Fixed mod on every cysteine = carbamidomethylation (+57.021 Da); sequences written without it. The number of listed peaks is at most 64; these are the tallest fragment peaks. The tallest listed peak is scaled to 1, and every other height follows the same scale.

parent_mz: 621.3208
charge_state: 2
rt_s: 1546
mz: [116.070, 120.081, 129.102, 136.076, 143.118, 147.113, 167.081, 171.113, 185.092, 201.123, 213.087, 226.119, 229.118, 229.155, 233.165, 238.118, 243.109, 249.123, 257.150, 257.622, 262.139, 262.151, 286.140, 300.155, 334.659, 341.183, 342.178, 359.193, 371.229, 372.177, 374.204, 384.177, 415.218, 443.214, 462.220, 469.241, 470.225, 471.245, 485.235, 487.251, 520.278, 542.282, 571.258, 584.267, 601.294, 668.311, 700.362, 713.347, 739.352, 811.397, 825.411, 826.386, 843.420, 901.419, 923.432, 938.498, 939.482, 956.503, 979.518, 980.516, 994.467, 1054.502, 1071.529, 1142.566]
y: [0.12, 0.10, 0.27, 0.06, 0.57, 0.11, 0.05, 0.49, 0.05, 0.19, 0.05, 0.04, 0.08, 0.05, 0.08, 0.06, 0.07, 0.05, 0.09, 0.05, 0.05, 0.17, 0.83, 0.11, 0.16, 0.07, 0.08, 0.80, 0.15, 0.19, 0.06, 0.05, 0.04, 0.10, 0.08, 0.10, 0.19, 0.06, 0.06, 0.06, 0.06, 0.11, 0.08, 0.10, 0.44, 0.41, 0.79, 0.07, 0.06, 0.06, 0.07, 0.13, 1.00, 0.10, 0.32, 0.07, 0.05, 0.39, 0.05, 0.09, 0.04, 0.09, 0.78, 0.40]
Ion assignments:
129.102: y1-H2O
143.118: a2
147.113: y1
171.113: b2
185.092: internal PD-CO
201.123: internal DL-CO
213.087: internal PD
226.119: internal QP
229.118: internal DL
229.155: internal LE[Methyl]-CO
243.109: internal NQ
257.150: internal LE[Methyl]
262.139: y2
286.140: b3
300.155: internal ADL
341.183: y3-H2O
342.178: internal VNQ
359.193: y3
372.177: internal DLE[Methyl]
443.214: internal ADLE[Methyl]
469.241: y4-H2O
470.225: y4-NH3
471.245: internal DLE[Methyl]V
485.235: internal E[Methyl]VNQ
487.251: y4
542.282: b5
584.267: y5-NH3
601.294: y5
700.362: y6
825.411: y7-H2O
826.386: y7-NH3
843.420: y7
938.498: y8-H2O
939.482: y8-NH3
956.503: y8
1054.502: y9-NH3
1071.529: y9
1142.566: y10
Best hit: VADLE[Methyl]VNQPDK (confidence 0.90)
Modifications: methylation on E5 | Formula: C53H88N14O20 | Intensity explained: 78% | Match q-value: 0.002 | Neutral mass: 1240.627 Da

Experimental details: Biological source: Flavobacterium johnsoniae UW101. Experimental condition: strain: UW101; extract: SDS-PAGE gel bands, trypsin digest. Digestion of the proteins employed trypsin. MS instrument: Orbitrap Fusion Lumos.